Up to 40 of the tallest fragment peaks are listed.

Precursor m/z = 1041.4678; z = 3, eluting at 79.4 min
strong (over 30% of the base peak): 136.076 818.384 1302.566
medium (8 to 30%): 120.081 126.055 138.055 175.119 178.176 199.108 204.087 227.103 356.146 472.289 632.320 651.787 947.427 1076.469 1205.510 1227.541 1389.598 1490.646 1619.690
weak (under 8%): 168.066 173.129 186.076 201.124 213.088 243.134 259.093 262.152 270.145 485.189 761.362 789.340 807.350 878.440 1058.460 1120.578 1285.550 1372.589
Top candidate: ISSESFSSLSSDYLETSPEEEGEC(cam)PLSR
Match confidence: near certain
Molecular formula: C130H200N32O55S | Share of listed intensity explained: 81% | Cleavages seen: 15 of 27 | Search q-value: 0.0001 | Protein: Guanylate cyclase soluble subunit alpha-2 (Gucy1a2, F8VQK3) | Location: 6-33 | Organism: Mus musculus | Precursor neutral mass: 3121.382 Da | Residues whose order the peaks leave open: I1-S2, S3-D12, Y13-L14, P25-L26
Labelled peaks: 120.081 immonium F | 136.076 immonium Y | 173.129 a2 | 175.119 y1 | 199.108 int PE-CO | 201.124 b2 | 227.103 int PE | 243.134 int LE | 259.093 int EE | 262.152 y2 | 270.145 b3-H2O | 356.146 int PEE | 472.289 y4 | 485.189 int PEEE | 632.320 y5 | 651.787 y11++ | 761.362 y6 | 807.350 b8-H2O | 818.384 y7 | 947.427 y8 | 1058.460 y9-H2O | 1076.469 y9 | 1205.510 y10 | 1227.541 b12 | 1285.550 y11-NH3 | 1302.566 y11 | 1372.589 b13-H2O | 1389.598 y12 | 1490.646 y13 | 1619.690 y14

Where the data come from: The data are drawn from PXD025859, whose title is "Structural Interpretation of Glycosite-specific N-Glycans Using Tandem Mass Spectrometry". Protease for the digest: trypsin. Setup: Orbitrap Fusion Lumos, HCD.